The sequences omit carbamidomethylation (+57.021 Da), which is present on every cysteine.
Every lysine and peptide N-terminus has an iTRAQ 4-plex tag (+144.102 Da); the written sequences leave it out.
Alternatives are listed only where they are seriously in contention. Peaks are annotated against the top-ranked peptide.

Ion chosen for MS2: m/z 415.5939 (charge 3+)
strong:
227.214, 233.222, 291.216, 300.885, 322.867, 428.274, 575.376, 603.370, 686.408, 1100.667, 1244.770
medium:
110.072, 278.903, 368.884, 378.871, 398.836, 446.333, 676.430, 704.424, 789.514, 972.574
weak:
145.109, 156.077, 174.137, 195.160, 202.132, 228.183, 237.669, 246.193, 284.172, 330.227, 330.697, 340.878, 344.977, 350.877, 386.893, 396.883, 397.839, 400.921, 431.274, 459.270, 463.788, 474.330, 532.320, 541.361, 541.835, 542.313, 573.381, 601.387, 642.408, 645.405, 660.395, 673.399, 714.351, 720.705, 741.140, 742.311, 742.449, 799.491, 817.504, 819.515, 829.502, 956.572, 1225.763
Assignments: 1244.77 -> parent; 428.27 -> y2; 291.22 -> y1; 603.37 -> b3; 686.41 -> b4-H2O; 575.38 -> a3; 704.42 -> b4; 110.07 -> H immonium; 789.51 -> a5; 676.43 -> a4; 446.33 -> a2; 145.11 -> whole tag; 642.41 -> y4; 541.36 -> y3; 474.33 -> b2; 174.14 -> a1; 799.49 -> b5-H2O; 237.67 -> b2(2+); 817.50 -> b5; 202.13 -> b1
Possible peptides: {"GKETLHK": "99%"}
Mods: only the fixed ones
Bonds covered: 6 of 6
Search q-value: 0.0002
Protein match: Cytochrome (E8M63_06520, A0A1D3FBG3)
Protein positions: 235-241
Neutral mass: 1243.760 Da
Residues the ladder does not order: none

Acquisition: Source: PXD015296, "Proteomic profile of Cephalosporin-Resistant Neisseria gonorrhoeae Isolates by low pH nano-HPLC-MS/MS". The sample originates from Neisseria gonorrhoeae. Conditions of this sample: material: cells; medium: GC agar; time: 20 h growth; extract: whole-cell lysate, tryptic peptides; itraq channels: reference strain ATCC 49226 (114) and three cephalosporin-resistant clinical isolates (115, 116, 117). Proteins were cut into peptides with trypsin. Instrument used: Q Exactive.